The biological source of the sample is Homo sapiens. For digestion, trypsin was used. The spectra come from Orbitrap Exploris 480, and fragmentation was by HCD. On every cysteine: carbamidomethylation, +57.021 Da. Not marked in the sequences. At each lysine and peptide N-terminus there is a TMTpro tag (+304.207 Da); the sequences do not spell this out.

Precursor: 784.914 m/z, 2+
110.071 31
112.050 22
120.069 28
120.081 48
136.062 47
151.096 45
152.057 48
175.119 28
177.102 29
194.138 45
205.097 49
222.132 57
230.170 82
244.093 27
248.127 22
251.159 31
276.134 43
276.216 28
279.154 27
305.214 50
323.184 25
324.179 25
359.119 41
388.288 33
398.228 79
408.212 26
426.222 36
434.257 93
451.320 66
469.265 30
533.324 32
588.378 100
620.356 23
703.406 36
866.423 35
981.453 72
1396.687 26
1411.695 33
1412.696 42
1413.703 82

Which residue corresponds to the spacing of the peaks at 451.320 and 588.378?
The difference is 137.058, which corresponds to histidine (H), residue mass 137.059.

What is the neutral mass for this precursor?
Neutral mass = 2 × (m/z − 1.00728) = 1567.813 Da.

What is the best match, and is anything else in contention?
EVSMDDHK, probability 98%

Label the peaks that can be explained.
588.378: y(2)+
434.257: b(1)+
981.453: b(6)+
451.320: y(1)+
305.214: intact tag
703.406: y(3)+
866.423: b(5)+
533.324: b(2)+
110.071: imm H
620.356: b(3)+

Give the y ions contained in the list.
y1, y2 and y3.

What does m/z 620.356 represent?
m/z 620.356 corresponds to b(3)+, i.e. the first 3 residues (EVS), charge 1+.

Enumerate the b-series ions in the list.
b1, b2, b3, b5 and b6.

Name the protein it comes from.
Sodium/potassium-transporting ATPase subunit alpha-1 (ATP1A1, P05023), residues 38 to 45.